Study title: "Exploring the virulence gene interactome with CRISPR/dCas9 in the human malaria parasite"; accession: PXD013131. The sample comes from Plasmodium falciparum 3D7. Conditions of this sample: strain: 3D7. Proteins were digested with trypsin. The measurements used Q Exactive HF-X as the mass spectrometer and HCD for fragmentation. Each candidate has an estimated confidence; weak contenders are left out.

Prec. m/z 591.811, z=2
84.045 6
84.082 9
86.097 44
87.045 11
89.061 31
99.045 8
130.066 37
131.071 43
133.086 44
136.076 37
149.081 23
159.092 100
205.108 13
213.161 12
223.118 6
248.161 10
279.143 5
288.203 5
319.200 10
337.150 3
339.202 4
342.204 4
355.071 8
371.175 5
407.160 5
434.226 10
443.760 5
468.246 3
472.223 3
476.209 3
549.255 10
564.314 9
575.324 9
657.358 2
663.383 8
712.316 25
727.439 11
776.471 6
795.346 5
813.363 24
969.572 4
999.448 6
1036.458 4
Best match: YDQLVFELR
Probability correct: 0.98
Modifications: none
Chemical formula: C55H83N13O16
Monoisotopic mass: 1181.6081 Da
Protein match: Uncharacterized protein (PF3D7_1320700, Q8IEA7)
Residues: 1039-1047
Protein's organism: Plasmodium falciparum
Stretches of unproven order: Y1-Q3, F6-E7, L8-R9
Peak labels:
84.045 6 immonium E-H2O
84.082 9 ?
86.097 44 immonium L/I
87.045 11 ?
89.061 31 ?
99.045 8 ?
130.066 37 ?
131.071 43 ?
133.086 44 ?
136.076 37 immonium Y
149.081 23 ?
159.092 100 ?
205.108 13 ?
213.161 12 ?
223.118 6 ?
248.161 10 ?
279.143 5 ?
288.203 5 y2
319.200 10 ?
337.150 3 ?
339.202 4 ?
342.204 4 ?
355.071 8 ?
371.175 5 ?
407.160 5 b3
434.226 10 ?
443.760 5 y7-H2O++
468.246 3 ?
472.223 3 ?
476.209 3 ?
549.255 10 ?
564.314 9 y4
575.324 9 ?
657.358 2 ?
663.383 8 y5
712.316 25 ?
727.439 11 ?
776.471 6 y6
795.346 5 ?
813.363 24 ?
969.572 4 ?
999.448 6 ?
1036.458 4 ?